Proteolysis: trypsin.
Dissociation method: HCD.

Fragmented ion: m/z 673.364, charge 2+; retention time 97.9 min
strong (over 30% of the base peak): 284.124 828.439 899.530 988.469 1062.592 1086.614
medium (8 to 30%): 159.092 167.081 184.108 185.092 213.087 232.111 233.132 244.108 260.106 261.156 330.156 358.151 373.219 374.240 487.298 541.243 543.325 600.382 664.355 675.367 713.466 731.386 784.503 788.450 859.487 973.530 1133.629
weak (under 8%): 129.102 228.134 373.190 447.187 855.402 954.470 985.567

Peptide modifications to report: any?
None to report.

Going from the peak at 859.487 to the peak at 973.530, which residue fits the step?
The difference is 114.043, which corresponds to asparagine (N), residue mass 114.043.

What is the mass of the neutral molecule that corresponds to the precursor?
Neutral mass = 2 × (m/z − 1.00728) = 1344.713 Da.

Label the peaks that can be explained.
129.102 → y_1-H2O
232.111 → a_2
260.106 → b_2
261.156 → y_2
373.190 → b_3
374.240 → y_3
541.243 → b_5-NH3
664.355 → precursor-H2O^2
675.367 → y_6
788.450 → y_7
855.402 → b_8-H2O
859.487 → y_8
954.470 → b_9-H2O
973.530 → y_9
1086.614 → y_10

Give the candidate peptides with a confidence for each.
* QMLNALSDVLNK, firm, 99%

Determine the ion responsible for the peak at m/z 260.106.
Assignment for m/z 260.106: b_2, i.e. the first 2 residues (QM), charge 1+.